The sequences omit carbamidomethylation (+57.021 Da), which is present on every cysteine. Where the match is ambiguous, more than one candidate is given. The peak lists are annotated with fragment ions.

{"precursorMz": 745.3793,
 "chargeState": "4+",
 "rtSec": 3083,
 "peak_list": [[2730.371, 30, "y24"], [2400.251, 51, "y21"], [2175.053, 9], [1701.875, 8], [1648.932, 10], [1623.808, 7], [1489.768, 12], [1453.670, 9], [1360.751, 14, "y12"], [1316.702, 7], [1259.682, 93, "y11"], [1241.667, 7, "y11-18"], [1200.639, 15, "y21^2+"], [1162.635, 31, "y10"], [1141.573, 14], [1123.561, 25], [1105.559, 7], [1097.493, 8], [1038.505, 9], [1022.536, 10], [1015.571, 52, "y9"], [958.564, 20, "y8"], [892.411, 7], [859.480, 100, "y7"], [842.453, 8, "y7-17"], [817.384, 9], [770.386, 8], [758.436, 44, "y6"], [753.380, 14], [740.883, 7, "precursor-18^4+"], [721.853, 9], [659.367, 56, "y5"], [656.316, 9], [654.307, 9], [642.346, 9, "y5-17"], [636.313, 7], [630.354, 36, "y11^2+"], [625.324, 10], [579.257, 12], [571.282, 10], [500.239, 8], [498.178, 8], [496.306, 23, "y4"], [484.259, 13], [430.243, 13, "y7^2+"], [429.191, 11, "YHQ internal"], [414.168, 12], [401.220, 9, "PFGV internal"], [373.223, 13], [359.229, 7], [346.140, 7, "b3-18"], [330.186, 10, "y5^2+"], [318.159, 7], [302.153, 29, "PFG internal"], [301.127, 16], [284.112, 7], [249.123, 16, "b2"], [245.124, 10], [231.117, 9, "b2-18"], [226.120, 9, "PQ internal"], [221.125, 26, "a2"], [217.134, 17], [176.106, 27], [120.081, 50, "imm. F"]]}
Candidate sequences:
1) FTDTNPQVYHQSSLTPFGVTVYHALR (prob. 90%)
Modified residues: none
Formula: C136H200N36O40
Calculated monoisotopic mass: 2977.4723 Da
Share of listed intensity explained: 67%
Backbone bonds with an ion: 11 of 25
Residues whose order the peaks leave open: F1-T2, D3-N5, P6-L14, H23-R26

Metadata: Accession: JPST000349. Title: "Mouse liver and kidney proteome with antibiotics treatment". Organism: Mus musculus. Experimental condition: material: kidney. The protease here was trypsin. Mass spectrometer: TripleTOF 5600.